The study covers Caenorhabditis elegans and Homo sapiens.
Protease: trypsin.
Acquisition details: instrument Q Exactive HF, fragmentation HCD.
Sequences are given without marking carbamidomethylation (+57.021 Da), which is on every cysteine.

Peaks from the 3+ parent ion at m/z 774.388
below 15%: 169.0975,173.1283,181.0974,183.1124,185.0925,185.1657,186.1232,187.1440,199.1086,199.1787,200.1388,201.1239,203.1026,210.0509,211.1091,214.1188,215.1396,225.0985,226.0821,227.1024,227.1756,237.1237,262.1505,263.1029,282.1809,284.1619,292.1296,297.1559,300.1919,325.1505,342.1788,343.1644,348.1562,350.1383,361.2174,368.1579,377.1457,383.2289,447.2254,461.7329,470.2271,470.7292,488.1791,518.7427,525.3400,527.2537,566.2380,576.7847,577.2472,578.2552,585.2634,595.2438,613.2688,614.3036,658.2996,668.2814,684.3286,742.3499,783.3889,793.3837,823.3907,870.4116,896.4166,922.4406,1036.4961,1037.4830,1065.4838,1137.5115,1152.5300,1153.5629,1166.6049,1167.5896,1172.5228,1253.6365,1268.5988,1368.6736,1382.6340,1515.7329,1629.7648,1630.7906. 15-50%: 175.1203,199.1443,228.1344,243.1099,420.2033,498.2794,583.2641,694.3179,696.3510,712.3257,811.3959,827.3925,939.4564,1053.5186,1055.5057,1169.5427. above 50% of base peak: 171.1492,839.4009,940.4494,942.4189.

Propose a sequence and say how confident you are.
* VVTTYQNFDSLLTPEDHVSR: 99%

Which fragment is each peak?
171.1492 a2, 173.1283 internal VT-28, 175.1203 y1, 181.0974 internal TP-18, 183.1124 internal VT-18, 185.0925 internal TT-18, 187.1440 internal LT-28, 199.1086 internal TP, 199.1443 b2, 199.1787 internal LL-28, 201.1239 internal VT, 203.1026 internal TT, 215.1396 internal LT, 227.1024 internal PE, 227.1756 internal LL, 243.1099 internal QN, 262.1505 y2, 263.1029 internal FD, 282.1809 b3-18, 292.1296 internal YQ, 300.1919 b3, 361.2174 y3, 377.1457 internal NFD, 383.2289 b4-18, 420.2033 y7^2+, 470.7292 y8^2+, 498.2794 y4, 578.2552 internal PEDHV, 742.3499 y6, 839.4009 y7, 870.4116 y15-18^2+, 922.4406 y8-18, 940.4494 y8, 1036.4961 y9-17, 1053.5186 y9, 1065.4838 b19-17^2+, 1137.5115 b10-18, 1166.6049 y10, 1253.6365 y11, 1268.5988 b11, 1368.6736 y12, 1515.7329 y13, 1629.7648 y14

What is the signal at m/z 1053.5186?
That's y9 at m/z 1053.5186, in other words the last 9 residues (LTPEDHVSR), charge 1+.

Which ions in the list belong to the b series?
b2, b3 and b11.

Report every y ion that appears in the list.
y1, y2, y3, y4, y6, y7, y8, y9, y10, y11, y12, y13 and y14.

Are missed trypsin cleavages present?
No site was missed.